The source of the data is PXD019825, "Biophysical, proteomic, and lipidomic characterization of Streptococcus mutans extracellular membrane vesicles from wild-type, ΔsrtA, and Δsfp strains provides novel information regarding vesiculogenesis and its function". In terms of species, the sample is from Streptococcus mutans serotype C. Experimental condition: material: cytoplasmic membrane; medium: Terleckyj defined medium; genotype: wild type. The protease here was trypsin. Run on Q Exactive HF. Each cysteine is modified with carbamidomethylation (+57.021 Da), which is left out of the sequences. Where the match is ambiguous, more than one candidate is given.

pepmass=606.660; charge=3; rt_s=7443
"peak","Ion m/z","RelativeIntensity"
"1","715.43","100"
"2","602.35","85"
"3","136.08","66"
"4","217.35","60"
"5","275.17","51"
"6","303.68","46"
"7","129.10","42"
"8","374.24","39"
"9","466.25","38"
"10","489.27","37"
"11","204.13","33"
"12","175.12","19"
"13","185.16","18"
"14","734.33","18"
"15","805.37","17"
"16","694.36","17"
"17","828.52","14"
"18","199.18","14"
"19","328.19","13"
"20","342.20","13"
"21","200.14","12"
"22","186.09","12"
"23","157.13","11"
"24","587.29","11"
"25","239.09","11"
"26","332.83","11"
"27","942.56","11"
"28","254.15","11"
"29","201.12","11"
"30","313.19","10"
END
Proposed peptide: QALYEEAANIIIDVAGK, probability 0.99
Formula: C81H132N20O27 | Explained intensity: 67% | Cleavages seen: 11 of 16 | Neutral mass: 1816.958 Da | Residues the ladder does not order: Q1-L3, Y4-E6, G16-K17
Identified fragments:
- 129.10: y1-H2O
- 136.08: imm. Y
- 186.09: int. AN
- 204.13: y2
- 275.17: y3
- 313.19: b3
- 328.19: int. IDV
- 342.20: int. IID
- 374.24: y4
- 489.27: y5
- 587.29: b5-H2O
- 602.35: y6
- 715.43: y7
- 734.33: b6
- 805.37: b7
- 828.52: y8
- 942.56: y9